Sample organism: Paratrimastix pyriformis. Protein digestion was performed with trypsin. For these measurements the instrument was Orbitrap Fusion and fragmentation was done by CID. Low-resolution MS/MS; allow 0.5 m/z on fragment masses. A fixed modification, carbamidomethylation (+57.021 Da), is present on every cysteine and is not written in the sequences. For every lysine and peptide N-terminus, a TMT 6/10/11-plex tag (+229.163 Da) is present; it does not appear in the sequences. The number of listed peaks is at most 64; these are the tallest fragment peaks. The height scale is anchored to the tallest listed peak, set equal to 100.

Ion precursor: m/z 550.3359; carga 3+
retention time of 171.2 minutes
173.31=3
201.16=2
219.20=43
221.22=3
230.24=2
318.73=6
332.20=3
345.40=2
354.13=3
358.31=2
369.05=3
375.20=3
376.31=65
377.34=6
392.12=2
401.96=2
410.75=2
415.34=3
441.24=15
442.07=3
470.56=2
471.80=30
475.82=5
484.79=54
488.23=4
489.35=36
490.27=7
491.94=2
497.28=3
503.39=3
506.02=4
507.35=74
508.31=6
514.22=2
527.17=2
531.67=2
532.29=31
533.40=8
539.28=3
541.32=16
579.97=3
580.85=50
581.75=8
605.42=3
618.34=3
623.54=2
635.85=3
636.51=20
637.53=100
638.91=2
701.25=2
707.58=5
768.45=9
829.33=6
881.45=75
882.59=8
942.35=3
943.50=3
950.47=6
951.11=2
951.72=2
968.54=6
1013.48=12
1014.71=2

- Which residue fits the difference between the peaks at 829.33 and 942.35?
  For a gap of 113.02, the match is leucine or isoleucine (L/I), with residue mass 113.08.

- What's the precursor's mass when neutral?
  A neutral mass of 1647.986 Da follows from (m/z − 1.00728) × 3.

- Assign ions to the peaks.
  376.31 -> y_1, 489.35 -> y_2, 636.51 -> y_3, 707.58 -> y_4, 532.29 -> y_7²⁺, 829.33 -> b_5, 415.34 -> b_5²⁺, 942.35 -> b_6, 471.80 -> b_6²⁺, 1013.48 -> b_7, 507.35 -> b_7²⁺, 580.85 -> b_8²⁺, 637.53 -> b_9²⁺, 618.34 -> y_3-H2O, 377.34 -> y_1 M+1, 490.27 -> y_2 M+1

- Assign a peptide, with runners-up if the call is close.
  ELDEILAFLK
Estimated probability: 0.99

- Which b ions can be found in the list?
  b5, b6, b7, b8 and b9.

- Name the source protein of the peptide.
  PUB domain-containing protein (PAPYR_6778, A0ABQ8UED5), residues 186 to 195.

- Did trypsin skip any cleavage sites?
  No missed cleavages.

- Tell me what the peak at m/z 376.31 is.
  That's y_1 at m/z 376.31, in other words the last residue (K), charge 1+.